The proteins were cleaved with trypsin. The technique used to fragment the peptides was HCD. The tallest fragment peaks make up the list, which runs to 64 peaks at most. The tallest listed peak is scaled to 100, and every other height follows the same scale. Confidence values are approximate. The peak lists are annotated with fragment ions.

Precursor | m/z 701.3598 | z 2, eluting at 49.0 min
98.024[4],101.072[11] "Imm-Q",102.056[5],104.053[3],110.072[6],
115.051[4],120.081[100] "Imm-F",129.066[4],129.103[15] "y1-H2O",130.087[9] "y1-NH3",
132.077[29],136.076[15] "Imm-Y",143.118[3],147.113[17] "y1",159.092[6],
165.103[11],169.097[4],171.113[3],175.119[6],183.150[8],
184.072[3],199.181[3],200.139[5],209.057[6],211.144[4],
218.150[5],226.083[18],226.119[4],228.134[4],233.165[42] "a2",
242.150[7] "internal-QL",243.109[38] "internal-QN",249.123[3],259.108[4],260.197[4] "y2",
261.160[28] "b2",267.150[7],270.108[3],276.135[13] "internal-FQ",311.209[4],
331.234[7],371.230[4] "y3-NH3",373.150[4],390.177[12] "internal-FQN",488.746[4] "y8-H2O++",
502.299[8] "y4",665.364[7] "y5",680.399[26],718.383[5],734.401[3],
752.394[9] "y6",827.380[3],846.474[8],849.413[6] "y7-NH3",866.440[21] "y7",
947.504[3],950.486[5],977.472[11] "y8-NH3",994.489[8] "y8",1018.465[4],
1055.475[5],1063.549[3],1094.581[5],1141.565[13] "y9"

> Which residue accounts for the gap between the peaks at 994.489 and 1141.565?
The gap equals 147.076 and corresponds to phenylalanine (F), which has a residue mass of 147.068.

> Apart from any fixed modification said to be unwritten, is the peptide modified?
Modifications to report: none.

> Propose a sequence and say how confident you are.
LFFQNSYNQLK
Match confidence: 90%

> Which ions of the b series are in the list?
b2.

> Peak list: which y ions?
y1, y2, y4, y5, y6, y7, y8 and y9.